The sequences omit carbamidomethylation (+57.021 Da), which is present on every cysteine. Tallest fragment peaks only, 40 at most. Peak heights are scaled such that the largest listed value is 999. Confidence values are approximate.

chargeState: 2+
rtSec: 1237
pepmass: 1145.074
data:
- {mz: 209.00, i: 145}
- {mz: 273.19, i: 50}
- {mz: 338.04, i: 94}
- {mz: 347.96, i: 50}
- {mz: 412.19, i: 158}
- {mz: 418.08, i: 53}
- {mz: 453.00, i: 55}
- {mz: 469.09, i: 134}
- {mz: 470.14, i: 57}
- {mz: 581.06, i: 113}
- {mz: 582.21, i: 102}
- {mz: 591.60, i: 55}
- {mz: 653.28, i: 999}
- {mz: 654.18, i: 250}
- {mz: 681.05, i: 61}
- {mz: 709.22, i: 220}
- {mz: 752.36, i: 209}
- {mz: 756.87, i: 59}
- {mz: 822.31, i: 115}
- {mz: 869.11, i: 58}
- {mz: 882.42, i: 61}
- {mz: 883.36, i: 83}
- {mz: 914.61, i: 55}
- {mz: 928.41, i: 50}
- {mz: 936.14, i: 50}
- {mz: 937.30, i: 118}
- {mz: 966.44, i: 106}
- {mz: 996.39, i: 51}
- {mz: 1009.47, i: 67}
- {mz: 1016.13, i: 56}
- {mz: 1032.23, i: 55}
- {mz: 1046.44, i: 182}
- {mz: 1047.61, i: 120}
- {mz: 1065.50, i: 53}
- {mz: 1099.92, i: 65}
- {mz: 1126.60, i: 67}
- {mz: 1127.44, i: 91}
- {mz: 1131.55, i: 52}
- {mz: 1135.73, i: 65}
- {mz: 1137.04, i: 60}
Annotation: y4 at 412.19; y5 +G at 469.09; y7 +PS at 653.28; y8 +V at 752.36; y10 +TI at 966.44; y11 +V at 1065.50; b2 +AH at 209.00; b3 +E at 338.04; b4 +D at 453.00; b5 +Q at 581.06; b6 +Q at 709.22; b7 +L at 822.31; b8 +N[+0.9840] at 937.30; y5 M+1 at 470.14; y7 M+1 at 654.18
Peptide: AHEDQQLN[+0.9840]GTEVTIVPSGPPAK
Certainty: good
Modified residues: deamidation on N8 | Elemental formula: C98H157N27O36 | Calculated monoisotopic mass: 2288.1285 Da | Share of listed intensity explained: 62% | Bonds covered: 13 of 21 | Protein match: Metastasis-associated protein MTA3 (MTA1-like, A0A0B4KG70) | Location: 744-765 | Observed mass: 2288.133 Da

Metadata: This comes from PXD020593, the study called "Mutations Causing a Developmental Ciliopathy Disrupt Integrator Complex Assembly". The study's record names Drosophila melanogaster and Homo sapiens. Conditions of this sample: strain: S2. Enzymatic digestion was performed using trypsin. MS instrument: Orbitrap Fusion. Fragment m/z values are accurate only to about 0.5.